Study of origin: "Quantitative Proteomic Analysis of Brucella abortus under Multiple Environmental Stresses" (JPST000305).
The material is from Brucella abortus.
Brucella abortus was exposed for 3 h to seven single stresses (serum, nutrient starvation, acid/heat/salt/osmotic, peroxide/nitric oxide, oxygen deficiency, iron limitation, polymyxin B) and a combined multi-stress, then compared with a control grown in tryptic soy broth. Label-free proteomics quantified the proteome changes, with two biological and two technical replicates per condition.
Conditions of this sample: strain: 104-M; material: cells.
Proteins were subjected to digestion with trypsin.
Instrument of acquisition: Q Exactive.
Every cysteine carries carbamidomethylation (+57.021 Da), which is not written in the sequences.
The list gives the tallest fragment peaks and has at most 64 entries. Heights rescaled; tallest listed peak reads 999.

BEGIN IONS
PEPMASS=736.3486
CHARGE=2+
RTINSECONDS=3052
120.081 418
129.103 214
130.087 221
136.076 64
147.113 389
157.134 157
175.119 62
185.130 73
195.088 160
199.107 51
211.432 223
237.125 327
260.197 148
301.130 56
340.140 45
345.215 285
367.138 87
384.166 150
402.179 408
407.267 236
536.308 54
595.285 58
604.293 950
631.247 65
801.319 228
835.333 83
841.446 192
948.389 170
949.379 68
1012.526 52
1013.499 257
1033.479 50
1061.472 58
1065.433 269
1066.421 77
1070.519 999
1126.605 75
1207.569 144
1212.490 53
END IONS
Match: TYHGGDGFTEFLK (99%)
Error: +3.2 ppm
Bond coverage: 9 of 12
From protein: D-isomer specific 2-hydroxyacid dehydrogenase family protein (BruAb1_0005, Q57G06)
Residues: 178-190
Measured neutral mass: 1470.683 Da
Labelled peaks:
| m/z | ion |
|---|---|
| 120.081 | immonium F |
| 129.103 | y1-H2O |
| 130.087 | y1-NH3 |
| 136.076 | immonium Y |
| 147.113 | y1 |
| 195.088 | internal HG |
| 237.125 | a2 |
| 260.197 | y2 |
| 301.130 | internal YH |
| 367.138 | internal HGGD |
| 384.166 | b3-H2O |
| 402.179 | b3 |
| 407.267 | y3 |
| 536.308 | y4 |
| 595.285 | y11-H2O++ |
| 604.293 | y11++ |
| 631.247 | b6 |
| 835.333 | b8 |
| 841.446 | y7 |
| 1013.499 | y9 |
| 1065.433 | b10 |
| 1070.519 | y10 |
| 1207.569 | y11 |
| 1212.490 | b11 |